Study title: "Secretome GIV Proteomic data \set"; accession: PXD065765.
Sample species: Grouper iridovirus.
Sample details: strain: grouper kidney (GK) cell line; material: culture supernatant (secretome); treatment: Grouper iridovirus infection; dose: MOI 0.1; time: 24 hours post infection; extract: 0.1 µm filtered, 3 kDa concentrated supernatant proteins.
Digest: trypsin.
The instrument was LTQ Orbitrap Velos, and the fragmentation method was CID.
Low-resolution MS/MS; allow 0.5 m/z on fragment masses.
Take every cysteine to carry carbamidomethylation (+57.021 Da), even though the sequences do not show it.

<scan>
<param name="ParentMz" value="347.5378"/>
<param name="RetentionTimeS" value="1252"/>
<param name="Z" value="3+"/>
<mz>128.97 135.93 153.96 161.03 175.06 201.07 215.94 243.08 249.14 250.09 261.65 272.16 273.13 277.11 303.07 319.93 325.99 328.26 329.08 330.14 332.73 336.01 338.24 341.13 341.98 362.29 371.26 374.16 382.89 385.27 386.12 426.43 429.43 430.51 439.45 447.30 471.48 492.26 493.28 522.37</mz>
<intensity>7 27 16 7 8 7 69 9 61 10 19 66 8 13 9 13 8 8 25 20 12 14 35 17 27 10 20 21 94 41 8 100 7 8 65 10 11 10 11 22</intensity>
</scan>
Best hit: YINKHLPR (prob. 0.99)
Mods: none; Calculated monoisotopic mass: 1039.5927 Da; Precursor mass error: -1.1 ppm; Matched intensity: 45%; Bonds covered: 7 of 7; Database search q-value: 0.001; Source protein: Alpha-2-HS-glycoprotein (AHSG, P12763); Species: Bos taurus; Measured neutral mass: 1039.592 Da; Order taken from the database: none
Fragment assignments:
  175.06 y1
  249.14 a2
  261.65 y4++
  272.16 y2
  277.11 b2
  325.99 y5++
  329.08 b5++
  382.89 y6++
  385.27 y3
  386.12 y3 iso1
  439.45 y7++
  522.37 y4